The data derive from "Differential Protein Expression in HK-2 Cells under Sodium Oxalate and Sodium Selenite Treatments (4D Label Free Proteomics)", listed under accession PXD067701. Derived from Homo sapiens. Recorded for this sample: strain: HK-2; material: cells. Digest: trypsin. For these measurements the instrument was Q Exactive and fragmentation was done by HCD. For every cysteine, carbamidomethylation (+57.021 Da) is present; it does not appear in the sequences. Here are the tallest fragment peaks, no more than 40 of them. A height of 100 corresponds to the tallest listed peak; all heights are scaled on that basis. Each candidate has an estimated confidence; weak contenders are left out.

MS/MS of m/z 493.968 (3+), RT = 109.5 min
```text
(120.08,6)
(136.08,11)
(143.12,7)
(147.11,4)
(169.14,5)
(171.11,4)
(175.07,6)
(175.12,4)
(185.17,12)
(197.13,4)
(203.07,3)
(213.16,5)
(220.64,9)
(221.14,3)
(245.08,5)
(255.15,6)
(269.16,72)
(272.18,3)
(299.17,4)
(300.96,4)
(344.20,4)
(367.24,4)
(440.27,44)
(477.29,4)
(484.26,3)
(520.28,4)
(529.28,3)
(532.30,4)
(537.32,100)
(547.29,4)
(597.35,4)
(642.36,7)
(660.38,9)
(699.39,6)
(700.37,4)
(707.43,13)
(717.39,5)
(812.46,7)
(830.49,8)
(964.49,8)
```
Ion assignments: 175.12 y1 +R; 272.18 y2 +P; 440.27 y4 +PA; 220.64 y4++; 537.32 y5 +P; 269.16 y5++; 707.43 y7 +GI; 171.11 b2 +LG; 299.17 b3 +Q; 547.29 b5 +FT; 660.38 b6 +L; 255.15 y2-NH3; 529.28 b5-H2O; 143.12 a2; 120.08 imm(F); 221.14 y4++ 13C
Proposed peptide: LGQFTLIGIPPAPR (prob. 0.99)
Modifications: none
Calculated monoisotopic mass: 1478.8609 Da
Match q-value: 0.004
Taxon: Homo sapiens
Residues the ladder does not order: L1-G2, F4-T5, G8-I9, P11-A12